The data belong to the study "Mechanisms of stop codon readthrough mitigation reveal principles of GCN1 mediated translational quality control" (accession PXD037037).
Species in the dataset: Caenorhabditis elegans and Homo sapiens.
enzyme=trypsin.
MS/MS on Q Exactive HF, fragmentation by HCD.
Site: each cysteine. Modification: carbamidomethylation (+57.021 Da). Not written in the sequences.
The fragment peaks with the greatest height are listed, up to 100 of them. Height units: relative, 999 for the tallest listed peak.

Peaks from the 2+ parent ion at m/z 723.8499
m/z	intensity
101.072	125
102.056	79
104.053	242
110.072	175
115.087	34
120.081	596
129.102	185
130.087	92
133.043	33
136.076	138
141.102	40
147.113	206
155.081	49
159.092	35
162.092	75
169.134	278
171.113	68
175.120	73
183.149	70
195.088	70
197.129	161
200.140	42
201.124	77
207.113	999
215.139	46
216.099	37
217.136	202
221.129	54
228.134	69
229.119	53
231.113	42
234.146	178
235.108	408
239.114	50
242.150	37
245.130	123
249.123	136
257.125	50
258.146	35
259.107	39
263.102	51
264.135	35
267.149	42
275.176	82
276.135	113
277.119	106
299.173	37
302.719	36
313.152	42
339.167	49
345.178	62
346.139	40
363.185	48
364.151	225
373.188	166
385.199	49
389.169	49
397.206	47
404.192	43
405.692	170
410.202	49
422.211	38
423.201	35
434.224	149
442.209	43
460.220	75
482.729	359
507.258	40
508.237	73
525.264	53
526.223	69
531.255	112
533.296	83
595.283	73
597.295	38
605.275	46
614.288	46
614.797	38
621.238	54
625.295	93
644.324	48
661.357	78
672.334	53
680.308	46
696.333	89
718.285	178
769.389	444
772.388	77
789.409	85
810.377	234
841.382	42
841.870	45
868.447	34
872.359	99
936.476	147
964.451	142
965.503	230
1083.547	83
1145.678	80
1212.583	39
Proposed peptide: SFEFFQQVAESK (confidence 99%)
Modifications: none
Precursor error: +1.8 ppm
Share of listed intensity explained: 38%
Bonds covered: 10 of 11
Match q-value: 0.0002
Source protein: 5'-3' exoribonuclease 2 homolog (xrn-2, Q9U299)
Protein positions: 718-729
Taxon: Caenorhabditis elegans
Neutral mass: 1445.685 Da
Ion assignments:
101.072,immonium Q
102.056,immonium E
120.081,immonium F
129.102,y(1)-H2O
130.087,y(1)-NH3
147.113,y(1)
207.113,a(2)
234.146,y(2)
235.108,b(2)
299.173,int QVA
345.178,y(3)-H2O
346.139,b(3)-H2O
363.185,y(3)
364.151,b(3)
404.192,int FQQ
423.201,int FFQ
434.224,y(4)
533.296,y(5)
644.324,y(6)-NH3
661.357,y(6)
772.388,y(7)-NH3
789.409,y(7)
936.476,y(8)
1083.547,y(9)
1212.583,y(10)